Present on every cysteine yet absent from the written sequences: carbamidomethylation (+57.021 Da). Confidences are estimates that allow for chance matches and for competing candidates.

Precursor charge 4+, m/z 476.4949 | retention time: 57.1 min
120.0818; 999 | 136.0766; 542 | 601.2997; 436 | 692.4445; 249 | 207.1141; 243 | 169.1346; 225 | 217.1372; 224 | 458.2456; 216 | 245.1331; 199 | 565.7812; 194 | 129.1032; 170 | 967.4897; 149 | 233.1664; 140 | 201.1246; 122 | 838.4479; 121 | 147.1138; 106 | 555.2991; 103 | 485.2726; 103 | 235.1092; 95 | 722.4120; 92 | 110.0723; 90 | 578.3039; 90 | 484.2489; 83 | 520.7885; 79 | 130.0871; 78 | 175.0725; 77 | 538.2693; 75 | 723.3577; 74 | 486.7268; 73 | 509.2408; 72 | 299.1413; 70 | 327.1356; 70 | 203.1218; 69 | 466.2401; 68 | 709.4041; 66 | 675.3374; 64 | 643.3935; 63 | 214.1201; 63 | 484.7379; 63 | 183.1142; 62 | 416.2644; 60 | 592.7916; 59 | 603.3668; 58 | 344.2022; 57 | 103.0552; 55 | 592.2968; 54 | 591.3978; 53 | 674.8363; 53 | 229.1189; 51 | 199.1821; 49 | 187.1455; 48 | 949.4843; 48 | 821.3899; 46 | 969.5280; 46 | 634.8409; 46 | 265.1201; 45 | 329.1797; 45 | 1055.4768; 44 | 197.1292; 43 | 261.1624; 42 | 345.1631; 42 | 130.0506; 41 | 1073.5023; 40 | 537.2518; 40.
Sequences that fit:
1. LMVNPFAYEEYRKDK, almost certain, 99%
Monoisotopic mass: 1901.9346 Da | Precursor error: +8.4 ppm | Measured neutral mass: 1901.950 Da | Stretches of unproven order: L1-M2, Y11-D14
Fragment assignments: 147.11: y1, 709.40: y5, 838.45: y6, 967.49: y7, 484.25: y7²⁺, 565.78: y8²⁺, 601.30: y9²⁺, 674.84: y10²⁺, 723.36: y11²⁺, 245.13: b2, 344.20: b3, 458.25: b4, 555.30: b5, 129.10: y1-H2O, 130.09: y1-NH3, 949.48: y7-H2O, 592.30: y9-H2O²⁺, 592.79: y9-NH3²⁺, 538.27: b5-NH3, 217.14: a2, 207.11: int. AY-CO, 214.12: int. VN, 235.11: int. AY, 345.16: int. MVN, 120.08: immonium F, 136.08: immonium Y, 675.34: y10²⁺+i

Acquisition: The biological material was derived from Homo sapiens. Sample conditions: extract: whole proteome; method: triplex SILAC (light/medium/heavy), basic reversed-phase fractionation, Q Exactive; silac mix: light DMSO, medium lenalidomide 1 uM, heavy lenalidomide 10 uM; fraction: 21. Enzymatic digestion was performed using trypsin. Fragmentation type: HCD.